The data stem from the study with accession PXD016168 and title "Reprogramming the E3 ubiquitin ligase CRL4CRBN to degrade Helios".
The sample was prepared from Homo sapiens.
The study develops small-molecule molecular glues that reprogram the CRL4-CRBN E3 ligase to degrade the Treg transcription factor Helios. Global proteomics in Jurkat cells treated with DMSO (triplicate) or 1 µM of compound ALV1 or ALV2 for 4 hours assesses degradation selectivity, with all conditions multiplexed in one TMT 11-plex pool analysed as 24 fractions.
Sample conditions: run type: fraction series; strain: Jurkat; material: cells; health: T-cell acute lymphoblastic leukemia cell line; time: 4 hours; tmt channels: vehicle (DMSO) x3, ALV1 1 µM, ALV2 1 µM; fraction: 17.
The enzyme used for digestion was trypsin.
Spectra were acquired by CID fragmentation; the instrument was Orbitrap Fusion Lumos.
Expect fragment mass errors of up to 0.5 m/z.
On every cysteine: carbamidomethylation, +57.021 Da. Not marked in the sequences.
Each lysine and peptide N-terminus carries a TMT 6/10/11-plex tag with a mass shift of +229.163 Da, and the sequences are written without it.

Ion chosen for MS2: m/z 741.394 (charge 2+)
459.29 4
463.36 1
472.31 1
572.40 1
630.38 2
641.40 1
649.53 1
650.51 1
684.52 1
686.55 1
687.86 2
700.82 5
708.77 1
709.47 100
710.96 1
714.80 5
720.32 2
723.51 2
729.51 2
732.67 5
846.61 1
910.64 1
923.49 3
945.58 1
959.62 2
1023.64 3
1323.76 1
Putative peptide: NDINM(+15.99)WSK, probability 0.90
PTMs: oxidation on M5; Intensity explained: 9%; Stretches of unproven order: N1-D2, N4-W6, S7-K8
Peak labels: b2 = 459.29; y2 = 463.36; b3 = 572.40; prec-H2O(2+) = 732.67; y6 = 1023.64